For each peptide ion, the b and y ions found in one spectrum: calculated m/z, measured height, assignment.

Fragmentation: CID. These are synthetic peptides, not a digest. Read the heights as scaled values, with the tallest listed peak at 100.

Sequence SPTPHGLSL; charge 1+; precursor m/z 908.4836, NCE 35
520.251 12 b5
526.298 28 y5
577.273 7 b6
623.351 100 y6
690.357 56 b7
724.399 23 y7
777.389 34 b8
821.452 3 y8

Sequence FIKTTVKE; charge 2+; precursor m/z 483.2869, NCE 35
261.160 22 b2
276.155 22 y2
353.211 33 y6++
409.760 33 b7++
577.319 44 y5
690.419 56 b6
705.414 100 y6
818.513 22 b7

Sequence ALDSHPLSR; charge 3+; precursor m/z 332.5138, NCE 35
185.128 13 b2
236.648 2 y4++
305.177 2 y5++
348.693 5 y6++
406.206 100 y7++
462.749 10 y8++
472.288 2 y4